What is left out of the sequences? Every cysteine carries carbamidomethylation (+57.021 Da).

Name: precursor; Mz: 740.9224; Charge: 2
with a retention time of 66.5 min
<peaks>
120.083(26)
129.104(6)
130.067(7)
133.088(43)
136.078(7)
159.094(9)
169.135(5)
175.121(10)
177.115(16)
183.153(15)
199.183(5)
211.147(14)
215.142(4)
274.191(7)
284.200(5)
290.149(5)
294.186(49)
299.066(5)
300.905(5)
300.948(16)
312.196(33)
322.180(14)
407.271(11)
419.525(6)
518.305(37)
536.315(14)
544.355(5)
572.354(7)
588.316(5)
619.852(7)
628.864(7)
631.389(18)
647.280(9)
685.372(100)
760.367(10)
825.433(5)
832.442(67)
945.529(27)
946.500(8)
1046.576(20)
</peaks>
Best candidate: [-17.0265]-QIPLTLFPGQEVR
Reliability: very strong, 99%
Chemical formula: C69H109N17O19; Theoretical neutral mass: 1479.8086 Da; Precursor error: +14.6 ppm; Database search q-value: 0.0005; Observed mass: 1479.830 Da; Stretches of unproven order: Q1-I2, G9-E11
Matched peaks: [(685.372, "y6+"), (832.442, "y7+"), (294.186, "a3+"), (518.305, "b5-H2O+"), (312.196, "PLT internal"), (945.529, "y8+"), (120.083, "imm. F"), (1046.576, "y9+"), (631.389, "b6-H2O+"), (183.153, "IP-CO internal"), (211.147, "IP internal"), (322.180, "b3+"), (536.315, "b5+"), (175.121, "y1+"), (619.852, "y11-H2O++"), (572.354, "PLTLF internal"), (274.191, "y2+"), (628.864, "y11++"), (588.316, "y5+"), (215.142, "LT internal")]

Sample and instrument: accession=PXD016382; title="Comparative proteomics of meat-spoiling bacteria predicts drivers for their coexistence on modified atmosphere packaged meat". Recorded for this sample: material: bacterial cells; medium: meat simulation medium; time: exponential growth phase. Digestion protease: trypsin. MS instrument: Q Exactive HF-X | fragmentation: HCD.